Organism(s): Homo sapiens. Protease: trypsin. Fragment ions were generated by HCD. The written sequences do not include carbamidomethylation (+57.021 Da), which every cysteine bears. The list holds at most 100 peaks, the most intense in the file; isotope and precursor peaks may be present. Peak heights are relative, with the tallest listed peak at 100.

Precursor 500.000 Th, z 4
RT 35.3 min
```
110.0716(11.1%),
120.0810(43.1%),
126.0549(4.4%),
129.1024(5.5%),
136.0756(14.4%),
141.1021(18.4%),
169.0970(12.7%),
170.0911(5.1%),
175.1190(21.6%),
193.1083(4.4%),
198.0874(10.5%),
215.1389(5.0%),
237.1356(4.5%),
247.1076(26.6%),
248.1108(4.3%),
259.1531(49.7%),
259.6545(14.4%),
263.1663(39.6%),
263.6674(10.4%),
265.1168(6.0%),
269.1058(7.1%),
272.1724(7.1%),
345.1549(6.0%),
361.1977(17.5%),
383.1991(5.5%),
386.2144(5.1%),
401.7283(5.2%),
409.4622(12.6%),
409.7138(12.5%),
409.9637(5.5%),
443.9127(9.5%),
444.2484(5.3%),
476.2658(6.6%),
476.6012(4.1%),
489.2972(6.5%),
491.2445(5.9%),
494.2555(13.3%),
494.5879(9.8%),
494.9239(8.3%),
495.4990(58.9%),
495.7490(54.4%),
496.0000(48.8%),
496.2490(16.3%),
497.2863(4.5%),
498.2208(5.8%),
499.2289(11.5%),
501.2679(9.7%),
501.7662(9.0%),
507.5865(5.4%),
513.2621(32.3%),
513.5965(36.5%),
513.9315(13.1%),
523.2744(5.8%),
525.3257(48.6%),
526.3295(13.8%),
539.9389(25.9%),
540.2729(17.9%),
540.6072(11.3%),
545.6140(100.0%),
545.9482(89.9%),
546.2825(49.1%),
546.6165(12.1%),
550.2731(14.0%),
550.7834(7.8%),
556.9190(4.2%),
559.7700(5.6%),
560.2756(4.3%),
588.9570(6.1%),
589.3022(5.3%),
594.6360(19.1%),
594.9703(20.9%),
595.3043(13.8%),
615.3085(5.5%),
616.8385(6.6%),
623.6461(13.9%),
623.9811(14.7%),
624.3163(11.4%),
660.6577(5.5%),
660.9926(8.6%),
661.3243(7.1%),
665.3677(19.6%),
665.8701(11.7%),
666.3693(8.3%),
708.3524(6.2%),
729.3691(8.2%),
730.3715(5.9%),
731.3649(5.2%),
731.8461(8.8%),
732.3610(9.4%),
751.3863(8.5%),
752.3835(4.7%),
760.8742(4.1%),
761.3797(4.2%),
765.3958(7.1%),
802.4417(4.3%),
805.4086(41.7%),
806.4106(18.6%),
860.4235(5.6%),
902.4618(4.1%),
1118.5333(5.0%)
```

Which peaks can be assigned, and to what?
120.0810 Imm-F, 175.1190 y1, 198.0874 b2-H2O, 259.1531 y3^2, 259.6545 y3^2 iso1, 345.1549 b3-H2O, 409.4622 y14^4, 409.7138 y14^4 iso1, 409.9637 y14^4 iso2, 494.2555 y12^3, 494.5879 y12^3 iso1, 494.9239 y12^3 iso2, 495.4990 p-H2O^4, 495.7490 p-NH3^4, 496.0000 p-NH3^4 iso1, 496.2490 p-NH3^4 iso2, 513.2621 y13^3, 513.5965 y13^3 iso1, 513.9315 y13^3 iso2, 545.6140 y14^3, 545.9482 y14^3 iso1, 546.2825 y14^3 iso2, 546.6165 y14^3 iso3, 550.2731 y9^2, 594.6360 y15^3, 594.9703 y15^3 iso1, 595.3043 y15^3 iso2, 623.6461 y16^3, 623.9811 y16^3 iso1, 624.3163 y16^3 iso2, 731.8461 b14-H2O^2, 732.3610 y12-NH3^2, 760.8742 y13-NH3^2, 761.3797 y13-NH3^2 iso1

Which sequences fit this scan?
1. QSFPGPRQPNGAQDWRR: confident, 99%